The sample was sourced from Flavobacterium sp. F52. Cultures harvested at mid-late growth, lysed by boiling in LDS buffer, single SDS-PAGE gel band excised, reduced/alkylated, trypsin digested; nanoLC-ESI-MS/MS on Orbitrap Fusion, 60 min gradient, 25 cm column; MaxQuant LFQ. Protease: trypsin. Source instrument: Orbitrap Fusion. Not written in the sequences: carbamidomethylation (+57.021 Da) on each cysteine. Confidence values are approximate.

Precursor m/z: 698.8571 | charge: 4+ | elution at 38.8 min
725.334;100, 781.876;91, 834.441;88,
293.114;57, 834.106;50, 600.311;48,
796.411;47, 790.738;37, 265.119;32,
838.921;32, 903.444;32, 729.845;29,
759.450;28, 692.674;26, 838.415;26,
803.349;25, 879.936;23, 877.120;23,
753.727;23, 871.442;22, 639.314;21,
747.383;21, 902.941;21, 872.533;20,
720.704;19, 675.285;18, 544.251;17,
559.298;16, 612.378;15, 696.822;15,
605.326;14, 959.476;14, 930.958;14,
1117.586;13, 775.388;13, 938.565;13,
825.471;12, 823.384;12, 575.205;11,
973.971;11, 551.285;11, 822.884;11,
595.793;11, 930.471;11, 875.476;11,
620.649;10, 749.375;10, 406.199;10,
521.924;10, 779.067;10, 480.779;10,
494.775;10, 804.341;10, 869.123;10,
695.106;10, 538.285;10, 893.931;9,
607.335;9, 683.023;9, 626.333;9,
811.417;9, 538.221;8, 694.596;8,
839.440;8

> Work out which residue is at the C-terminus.
Lysine, i.e. K.

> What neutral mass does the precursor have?
It is 2791.399 Da, since (m/z − 1.00728) × 4 gives that value.

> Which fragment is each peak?
600.31 is y5+; 747.38 is y6+ +F; 538.29 is y9++ +AEK; 595.79 is y10++ +D; 639.31 is y11++ +S; 696.82 is y12++ +D; 725.33 is y13++ +G; 781.88 is y14++ +L; 838.42 is y15++ +I; 902.94 is y16++ +E; 720.70 is y19+++ +NKL; 753.73 is y20+++ +V; 796.41 is y21+++ +Q; 834.11 is y22+++ +I; 877.12 is y23+++ +E; 293.11 is b2+ +YE; 406.20 is b3+ +I; 494.78 is b8++; 1117.59 is b9+ +E; 559.30 is b9++; 959.48 is b17++; 893.93 is y16-H2O++; 607.34 is b10-NH3++; 265.12 is a2+; 694.60 is precursor-NH3++++; 834.44 is y22+++ iso1; 838.92 is y15++ iso1; 903.44 is y16++ iso1

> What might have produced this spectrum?
YEIQVNKLEILGDSDAEKFPMQPK
Reliability: firm, 99%
Other possibilities: none found

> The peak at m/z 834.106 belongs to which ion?
m/z 834.106: y22+++, the last 22 residues (IQVNKLEILGDSDAEKFPMQPK), charge 3+.